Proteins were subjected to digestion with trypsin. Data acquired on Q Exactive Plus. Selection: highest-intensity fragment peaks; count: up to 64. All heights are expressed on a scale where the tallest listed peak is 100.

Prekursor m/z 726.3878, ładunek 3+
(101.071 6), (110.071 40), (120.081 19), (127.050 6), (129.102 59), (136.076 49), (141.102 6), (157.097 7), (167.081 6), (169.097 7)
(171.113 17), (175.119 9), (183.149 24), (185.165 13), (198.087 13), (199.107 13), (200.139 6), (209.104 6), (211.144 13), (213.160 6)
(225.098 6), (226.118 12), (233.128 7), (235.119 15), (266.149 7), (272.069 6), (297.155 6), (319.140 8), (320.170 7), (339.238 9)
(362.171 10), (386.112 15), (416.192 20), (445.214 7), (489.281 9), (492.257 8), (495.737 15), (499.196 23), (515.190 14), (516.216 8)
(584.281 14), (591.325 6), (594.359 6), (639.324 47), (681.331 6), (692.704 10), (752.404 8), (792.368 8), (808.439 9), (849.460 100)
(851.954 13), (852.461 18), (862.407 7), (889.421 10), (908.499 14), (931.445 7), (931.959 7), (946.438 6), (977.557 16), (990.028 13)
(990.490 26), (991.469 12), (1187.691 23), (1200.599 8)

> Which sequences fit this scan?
{"TPYLSHYQPIKPLPGYFR": "99%"}

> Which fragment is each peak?
175.119,y1
639.324,y5
752.404,y6
849.460,y7
977.557,y8
489.281,y8++
1187.691,y10
808.439,y13++
851.954,y14++
908.499,y15++
990.028,y16++
692.704,y17+++
199.107,b2
362.171,b3
862.407,b7
495.737,b8++
1200.599,b10
681.331,b6-H2O
171.113,a2
183.149,int(PI-CO)
211.144,int(PI)
225.098,int(SH)
226.118,int(QP)
339.238,int(PIK)
516.216,int(SHYQ)
101.071,immonium Q
110.071,immonium H
120.081,immonium F
136.076,immonium Y
852.461,y14++ 13C